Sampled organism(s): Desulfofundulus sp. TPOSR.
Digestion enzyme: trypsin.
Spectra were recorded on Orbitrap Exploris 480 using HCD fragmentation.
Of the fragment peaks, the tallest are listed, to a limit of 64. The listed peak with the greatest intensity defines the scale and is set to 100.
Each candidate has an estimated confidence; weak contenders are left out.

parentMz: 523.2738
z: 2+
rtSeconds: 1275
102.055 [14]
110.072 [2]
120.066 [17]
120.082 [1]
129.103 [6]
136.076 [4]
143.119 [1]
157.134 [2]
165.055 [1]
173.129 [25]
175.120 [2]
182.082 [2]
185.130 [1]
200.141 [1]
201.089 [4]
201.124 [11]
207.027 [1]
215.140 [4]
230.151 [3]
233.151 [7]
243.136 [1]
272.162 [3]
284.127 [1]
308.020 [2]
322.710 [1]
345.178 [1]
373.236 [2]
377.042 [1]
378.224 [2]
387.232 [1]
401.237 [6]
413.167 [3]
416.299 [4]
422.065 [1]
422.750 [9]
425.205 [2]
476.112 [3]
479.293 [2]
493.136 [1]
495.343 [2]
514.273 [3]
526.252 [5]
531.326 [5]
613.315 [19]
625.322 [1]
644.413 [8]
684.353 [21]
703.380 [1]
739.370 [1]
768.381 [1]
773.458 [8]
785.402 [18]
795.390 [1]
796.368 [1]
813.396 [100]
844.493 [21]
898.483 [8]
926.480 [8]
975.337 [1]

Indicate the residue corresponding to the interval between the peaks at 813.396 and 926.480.
The residue matching the gap of 113.084 is leucine or isoleucine (L/I), residue mass 113.084.

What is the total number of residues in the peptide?
9 residues in total.

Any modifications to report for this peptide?
Negative.

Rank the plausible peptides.
RLMPDAEIT (confidence 99%)

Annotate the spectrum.
ion	m/z
b_7	813.396
b_6	684.353
b_5	613.315
a_7	785.402
y_1	120.066
y_1-H2O	102.055
b_8	926.480
a_8	898.483
y_2	233.151
b_3	401.237
PDAEI internal	526.252
AE internal	201.089
y_2-H2O	215.140
PDAE internal	413.167
p-H2O++	514.273
a_3	373.236
EI internal	243.136
b_7-NH3	796.368
PDA internal	284.127
b_7-H2O	795.390